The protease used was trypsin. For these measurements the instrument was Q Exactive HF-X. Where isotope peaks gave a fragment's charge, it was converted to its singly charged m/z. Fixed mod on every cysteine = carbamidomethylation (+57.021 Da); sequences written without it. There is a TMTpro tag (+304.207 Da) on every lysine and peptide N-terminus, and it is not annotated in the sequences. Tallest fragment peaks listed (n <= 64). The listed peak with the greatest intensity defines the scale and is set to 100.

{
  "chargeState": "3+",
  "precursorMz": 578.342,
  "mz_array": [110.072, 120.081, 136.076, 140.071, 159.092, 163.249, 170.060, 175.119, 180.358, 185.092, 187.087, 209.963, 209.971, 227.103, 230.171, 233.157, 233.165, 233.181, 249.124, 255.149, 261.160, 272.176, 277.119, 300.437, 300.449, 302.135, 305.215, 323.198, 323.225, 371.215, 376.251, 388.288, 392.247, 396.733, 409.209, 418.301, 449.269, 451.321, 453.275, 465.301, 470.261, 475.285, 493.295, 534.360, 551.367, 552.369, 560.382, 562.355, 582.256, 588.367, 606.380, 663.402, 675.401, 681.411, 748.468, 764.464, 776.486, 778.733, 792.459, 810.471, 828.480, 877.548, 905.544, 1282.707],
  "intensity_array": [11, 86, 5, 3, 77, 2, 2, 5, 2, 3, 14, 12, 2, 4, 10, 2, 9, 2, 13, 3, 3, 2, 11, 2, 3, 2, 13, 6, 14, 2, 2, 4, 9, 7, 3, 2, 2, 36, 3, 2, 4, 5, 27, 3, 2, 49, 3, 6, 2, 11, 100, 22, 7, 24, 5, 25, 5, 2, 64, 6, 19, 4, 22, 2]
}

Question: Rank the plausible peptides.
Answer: STLWLFETK
ID confidence: 99%

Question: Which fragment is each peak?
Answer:
451.32 → y1
552.37 → y2
681.41 → y3
828.48 → y4
392.25 → b1
493.30 → b2
606.38 → b3
792.46 → b4
905.54 → b5
1282.71 → b8
534.36 → y2-H2O
663.40 → y3-H2O
810.47 → y4-H2O
475.29 → b2-H2O
588.37 → b3-H2O
465.30 → a2
764.46 → a4
877.55 → a5
233.17 → int. LF-CO
249.12 → int. FE-CO
261.16 → int. LF
277.12 → int. FE
120.08 → imm. F
159.09 → imm. W
305.22 → whole tag

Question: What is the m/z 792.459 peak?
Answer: At m/z 792.459 the ion is b4, which denotes the first 4 residues (STLW), charge 1+.

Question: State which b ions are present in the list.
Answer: b1, b2, b3, b4, b5 and b8.